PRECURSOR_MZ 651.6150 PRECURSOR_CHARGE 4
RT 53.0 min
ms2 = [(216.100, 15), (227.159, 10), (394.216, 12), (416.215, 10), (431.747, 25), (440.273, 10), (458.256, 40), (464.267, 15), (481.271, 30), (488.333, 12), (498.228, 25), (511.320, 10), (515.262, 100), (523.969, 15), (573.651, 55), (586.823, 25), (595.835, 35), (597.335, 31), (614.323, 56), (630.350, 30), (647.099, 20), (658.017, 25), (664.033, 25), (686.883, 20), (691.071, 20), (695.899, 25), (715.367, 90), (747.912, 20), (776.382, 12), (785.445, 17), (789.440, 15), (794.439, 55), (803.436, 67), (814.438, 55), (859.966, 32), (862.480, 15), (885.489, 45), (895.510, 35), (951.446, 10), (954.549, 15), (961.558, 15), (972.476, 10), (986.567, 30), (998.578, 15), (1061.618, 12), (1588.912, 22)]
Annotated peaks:
515.262  y5
614.323  y6 +V
715.367  y7 +T
814.438  y8 +V
885.489  y9 +A
998.578  y10 +L
862.480  b8
431.747  b8++
961.558  b9 +V
595.835  b11++ +QT
695.899  b13++ +LS
464.267  b13+++
803.436  b15++ +SQ
859.966  b16++ +L
573.651  b16+++
895.510  b17++ +A
597.335  b17+++
630.350  b18+++ +V
664.033  b19+++ +T
498.228  y5-NH3
586.823  b11-H2O++
686.883  b13-H2O++
794.439  b15-H2O++
986.567  b19-H2O++
647.099  precursor-H2O++++
416.215  int LSSQ
Likeliest peptide: RAVLAHVDVQTLSSQLAVTVGPGER
P(correct): 0.90
Next best: -
Modified residues: none | Elemental formula: C112H191N35O36 | Matched intensity: 74% | Bonds covered: 10 of 24 | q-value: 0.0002 | From protein: Immunoglobulin superfamily member 8 (Igsf8, Q8R366) | Residues the ladder does not order: R1-D8, Q10-T11, L12-S13, S14-Q15, G21-R25

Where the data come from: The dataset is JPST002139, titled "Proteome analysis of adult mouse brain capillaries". The sample was prepared from Mus musculus. Conditions of this sample: time: adult. Digestion of the proteins employed trypsin. These spectra were measured on TripleTOF 5600.